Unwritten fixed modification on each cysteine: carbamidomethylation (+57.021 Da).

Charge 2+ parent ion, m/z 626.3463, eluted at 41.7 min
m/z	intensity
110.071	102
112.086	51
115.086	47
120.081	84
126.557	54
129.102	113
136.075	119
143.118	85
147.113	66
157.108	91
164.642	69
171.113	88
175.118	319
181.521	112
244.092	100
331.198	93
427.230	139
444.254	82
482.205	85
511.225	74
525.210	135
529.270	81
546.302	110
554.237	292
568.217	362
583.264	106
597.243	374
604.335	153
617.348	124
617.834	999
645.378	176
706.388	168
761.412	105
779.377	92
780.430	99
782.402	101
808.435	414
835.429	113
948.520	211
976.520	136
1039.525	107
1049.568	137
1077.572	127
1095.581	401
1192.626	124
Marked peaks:
m/z 175.118: y1 +R
m/z 444.254: y4 +PAT
m/z 706.388: y6 +VY
m/z 835.429: y7 +E
m/z 948.520: y8 +I
m/z 1095.581: y9 +F
m/z 546.302: b4
m/z 645.378: b5 +V
m/z 808.435: b6 +Y
m/z 976.520: b8 +PA
m/z 1077.572: b9 +T
m/z 157.108: y1-H2O
m/z 427.230: y4-NH3
m/z 529.270: b4-NH3
m/z 617.834: prec-NH3++
m/z 112.086: imm R-NH3
m/z 120.081: imm F
m/z 136.075: imm Y
Potential peptides:
1. RFIEVYPATR, probability 0.99
Modifications: none | Elemental formula: C58H90N16O15 | Calculated monoisotopic mass: 1250.6772 Da | Share of listed intensity explained: 53% | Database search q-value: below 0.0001 | Protein's organism: Toxoplasma gondii | Residues whose order the peaks leave open: P7-A8

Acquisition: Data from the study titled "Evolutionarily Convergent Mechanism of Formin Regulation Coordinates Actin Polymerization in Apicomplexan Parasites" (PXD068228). The sample analysed here came from Toxoplasma gondii ME49. The sample: strain: ME49; extract: in-gel tryptic digest. Peptides were generated by digestion with trypsin. The measurements were made on Orbitrap Eclipse.